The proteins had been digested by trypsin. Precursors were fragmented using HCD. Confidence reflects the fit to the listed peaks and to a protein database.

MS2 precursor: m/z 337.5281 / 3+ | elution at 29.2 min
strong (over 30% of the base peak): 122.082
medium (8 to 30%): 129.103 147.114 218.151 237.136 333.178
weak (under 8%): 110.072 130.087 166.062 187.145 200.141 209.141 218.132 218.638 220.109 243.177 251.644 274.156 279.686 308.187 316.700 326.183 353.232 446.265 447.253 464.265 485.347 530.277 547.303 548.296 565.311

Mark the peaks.
147.114 y1 +K | 218.151 y2 +A | 333.178 y3 +N[Deamidated] | 446.265 y4 +I | 274.156 y5²⁺ +T | 237.136 b2 +VH | 464.265 b4 +VQ | 565.311 b5 +T | 129.103 y1-H2O | 130.087 y1-NH3 | 200.141 y2-H2O | 530.277 y5-NH3 | 447.253 y8-H2O²⁺ | 209.141 a2 | 110.072 imm(H)

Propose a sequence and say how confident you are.
* VHVQTIN[Deamidated]AK: 0.99

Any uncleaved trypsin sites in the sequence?
It has none.

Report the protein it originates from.
HAUS augmin-like complex subunit 2 (HAUS2, Q9NVX0), residues 227 to 235.

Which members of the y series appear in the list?
y1, y2, y3, y4 and y5.